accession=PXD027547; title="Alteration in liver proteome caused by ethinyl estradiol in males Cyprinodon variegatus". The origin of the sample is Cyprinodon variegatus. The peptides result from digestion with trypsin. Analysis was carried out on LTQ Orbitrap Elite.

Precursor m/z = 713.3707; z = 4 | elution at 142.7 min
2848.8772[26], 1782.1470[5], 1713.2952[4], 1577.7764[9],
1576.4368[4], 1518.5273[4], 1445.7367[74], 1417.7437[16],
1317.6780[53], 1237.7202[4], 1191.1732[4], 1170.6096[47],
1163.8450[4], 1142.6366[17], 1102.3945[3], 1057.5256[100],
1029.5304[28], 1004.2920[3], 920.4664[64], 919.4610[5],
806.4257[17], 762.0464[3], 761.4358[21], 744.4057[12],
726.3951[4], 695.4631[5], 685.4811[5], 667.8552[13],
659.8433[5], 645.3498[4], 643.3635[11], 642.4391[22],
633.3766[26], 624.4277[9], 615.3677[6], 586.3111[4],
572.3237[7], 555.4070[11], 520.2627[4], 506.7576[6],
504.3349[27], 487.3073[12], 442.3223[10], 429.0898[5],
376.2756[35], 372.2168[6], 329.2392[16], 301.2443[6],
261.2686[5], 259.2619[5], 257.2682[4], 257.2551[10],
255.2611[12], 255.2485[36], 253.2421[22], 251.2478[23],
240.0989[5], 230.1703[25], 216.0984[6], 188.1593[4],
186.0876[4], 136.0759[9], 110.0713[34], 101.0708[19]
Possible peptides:
* (tmt)-VNEAYNHLFQMLGQSQQEQK(tmt)	99%
Modifications: a TMT 6/10/11-plex tag on the N-terminus and a TMT 6/10/11-plex tag on K20 | Calculated monoisotopic mass: 2849.4536 Da | Mass error: +0.0 ppm | Matched intensity: 68% | Backbone bonds with an ion: 13 of 19 | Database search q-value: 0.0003 | Precursor neutral mass: 2849.454 Da
Fragment matches: {"imm(Q)": 101.07, "imm(H)": 110.07, "imm(Y)": 136.08, "internal GQ": 186.09, "internal QS": 216.10, "intact tag": 230.17, "a(1)": 301.24, "b(1)": 329.24, "y(4)-H2O^2": 372.22, "y(1)": 376.28, "y(2)-NH3": 487.31, "y(2)": 504.33, "b(7)-H2O^2": 520.26, "b(3)": 572.32, "y(3)-H2O": 615.37, "y(3)": 633.38, "b(4)": 643.36, "y(4)-NH3": 744.41, "y(4)": 761.44, "b(5)": 806.43, "b(6)": 920.47, "a(7)": 1029.53, "b(7)": 1057.53, "b(8)": 1170.61, "b(9)": 1317.68, "a(10)": 1417.74, "b(10)": 1445.74}